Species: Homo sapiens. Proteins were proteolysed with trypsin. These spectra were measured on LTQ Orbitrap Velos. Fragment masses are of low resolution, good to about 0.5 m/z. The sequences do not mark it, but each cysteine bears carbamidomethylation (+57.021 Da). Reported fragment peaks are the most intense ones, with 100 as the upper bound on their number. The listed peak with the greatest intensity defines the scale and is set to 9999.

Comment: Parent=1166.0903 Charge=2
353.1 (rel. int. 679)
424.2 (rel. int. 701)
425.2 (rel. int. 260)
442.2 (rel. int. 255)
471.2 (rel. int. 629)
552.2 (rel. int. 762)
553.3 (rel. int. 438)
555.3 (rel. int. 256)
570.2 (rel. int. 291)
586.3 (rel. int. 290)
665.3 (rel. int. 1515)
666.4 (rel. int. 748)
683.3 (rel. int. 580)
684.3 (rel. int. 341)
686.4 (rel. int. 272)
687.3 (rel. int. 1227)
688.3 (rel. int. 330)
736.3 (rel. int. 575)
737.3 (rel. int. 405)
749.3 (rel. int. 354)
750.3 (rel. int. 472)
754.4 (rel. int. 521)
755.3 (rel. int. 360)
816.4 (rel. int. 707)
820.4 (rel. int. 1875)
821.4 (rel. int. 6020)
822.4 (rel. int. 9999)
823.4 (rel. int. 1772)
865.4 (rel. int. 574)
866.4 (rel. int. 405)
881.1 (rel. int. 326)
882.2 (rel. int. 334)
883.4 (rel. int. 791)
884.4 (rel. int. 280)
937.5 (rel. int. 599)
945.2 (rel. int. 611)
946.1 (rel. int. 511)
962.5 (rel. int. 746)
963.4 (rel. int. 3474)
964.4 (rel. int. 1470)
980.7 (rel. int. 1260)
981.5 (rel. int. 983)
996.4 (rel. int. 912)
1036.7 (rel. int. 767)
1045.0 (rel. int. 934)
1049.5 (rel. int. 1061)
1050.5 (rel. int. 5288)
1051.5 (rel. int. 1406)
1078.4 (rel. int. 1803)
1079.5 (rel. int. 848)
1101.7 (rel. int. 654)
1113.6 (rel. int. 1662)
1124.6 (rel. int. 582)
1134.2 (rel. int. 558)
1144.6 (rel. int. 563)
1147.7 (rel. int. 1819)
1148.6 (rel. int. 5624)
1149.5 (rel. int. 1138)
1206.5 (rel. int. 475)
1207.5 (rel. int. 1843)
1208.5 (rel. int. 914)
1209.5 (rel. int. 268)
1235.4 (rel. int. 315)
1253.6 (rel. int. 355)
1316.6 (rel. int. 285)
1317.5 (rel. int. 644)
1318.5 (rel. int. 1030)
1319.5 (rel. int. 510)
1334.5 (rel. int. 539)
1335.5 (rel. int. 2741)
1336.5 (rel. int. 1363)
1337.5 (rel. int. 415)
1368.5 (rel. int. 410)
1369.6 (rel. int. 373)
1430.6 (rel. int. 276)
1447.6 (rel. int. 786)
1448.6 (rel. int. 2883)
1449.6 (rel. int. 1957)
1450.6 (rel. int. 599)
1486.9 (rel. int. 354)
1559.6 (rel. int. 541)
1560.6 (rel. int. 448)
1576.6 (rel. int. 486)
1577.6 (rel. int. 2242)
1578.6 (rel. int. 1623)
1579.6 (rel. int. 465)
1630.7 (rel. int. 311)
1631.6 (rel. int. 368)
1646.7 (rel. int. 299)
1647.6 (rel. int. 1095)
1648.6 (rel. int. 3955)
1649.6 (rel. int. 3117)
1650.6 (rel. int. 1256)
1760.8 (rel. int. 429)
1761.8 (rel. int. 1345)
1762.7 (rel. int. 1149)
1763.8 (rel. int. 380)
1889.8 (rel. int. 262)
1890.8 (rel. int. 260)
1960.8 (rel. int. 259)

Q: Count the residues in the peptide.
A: Residue count: 20.

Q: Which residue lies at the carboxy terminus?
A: It is arginine (R).

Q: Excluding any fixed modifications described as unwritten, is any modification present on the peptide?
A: Yes, as follows: a SILAC label on K17 and a heavy SILAC label on R20.

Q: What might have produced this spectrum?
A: ELQAQIAELQEDFESEK(+4)ASR(+6)
Confidence: 99%

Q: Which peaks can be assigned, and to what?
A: b3-H2O (353.1); b4-H2O (424.2); b4 (442.2); y4 (471.2); b5-H2O (552.2); b5 (570.2); b6-H2O (665.3); b6 (683.3); b6 iso1 (684.3); y6 (687.3); y6 iso1 (688.3); b7-H2O (736.3); b7 (754.4); y7 (816.4); b8-H2O (865.4); b8 (883.4); b8 iso1 (884.4); y8 (963.4); y8 iso1 (964.4); b9 (996.4); y18²⁺ (1045.0); y9 (1078.4); y9 iso1 (1079.5); y10 (1207.5); y10 iso1 (1208.5); b11 (1253.6); y11-H2O (1317.5); y11-NH3 (1318.5); y11-NH3 iso1 (1319.5); y11 (1335.5); y11 iso1 (1336.5); b12 (1368.5); b12 iso1 (1369.6); y12-H2O (1430.6); y12 (1448.6); y12 iso1 (1449.6); y13-H2O (1559.6); y13 (1577.6); y13 iso1 (1578.6); y14-H2O (1630.7); y14-NH3 (1631.6); y14 (1648.6); y14 iso1 (1649.6); y15 (1761.8); y15 iso1 (1762.7); y16 (1889.8); y16 iso1 (1890.8); y17 (1960.8)

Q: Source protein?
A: Myosin-10 (MYH10, P35580), residues 1115 to 1134.

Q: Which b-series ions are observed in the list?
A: b4, b5, b6, b7, b8, b9, b11 and b12.